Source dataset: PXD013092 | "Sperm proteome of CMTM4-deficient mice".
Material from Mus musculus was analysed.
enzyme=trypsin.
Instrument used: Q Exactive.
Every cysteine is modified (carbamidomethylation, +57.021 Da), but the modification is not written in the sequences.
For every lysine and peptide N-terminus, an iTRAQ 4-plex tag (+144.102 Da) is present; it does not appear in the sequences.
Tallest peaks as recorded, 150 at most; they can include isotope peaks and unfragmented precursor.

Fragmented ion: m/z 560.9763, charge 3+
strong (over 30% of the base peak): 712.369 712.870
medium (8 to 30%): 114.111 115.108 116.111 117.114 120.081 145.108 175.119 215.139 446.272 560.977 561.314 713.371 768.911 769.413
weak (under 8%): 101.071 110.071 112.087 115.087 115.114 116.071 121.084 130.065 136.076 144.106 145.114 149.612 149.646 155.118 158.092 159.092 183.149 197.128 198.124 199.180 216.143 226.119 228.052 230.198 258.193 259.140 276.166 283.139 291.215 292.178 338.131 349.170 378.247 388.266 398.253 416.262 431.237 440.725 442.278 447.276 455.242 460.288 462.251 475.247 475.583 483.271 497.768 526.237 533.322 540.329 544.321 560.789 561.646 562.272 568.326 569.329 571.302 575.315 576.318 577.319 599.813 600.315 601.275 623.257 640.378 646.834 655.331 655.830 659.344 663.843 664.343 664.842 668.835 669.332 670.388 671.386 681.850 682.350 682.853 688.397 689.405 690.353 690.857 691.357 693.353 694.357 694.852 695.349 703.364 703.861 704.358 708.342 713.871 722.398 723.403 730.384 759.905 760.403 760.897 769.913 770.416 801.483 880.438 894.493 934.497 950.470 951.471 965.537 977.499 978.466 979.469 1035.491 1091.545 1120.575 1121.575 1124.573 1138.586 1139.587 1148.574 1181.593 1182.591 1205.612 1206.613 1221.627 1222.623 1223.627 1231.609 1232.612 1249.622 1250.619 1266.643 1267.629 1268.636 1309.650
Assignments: nothing assigned
Call: no peptide assigned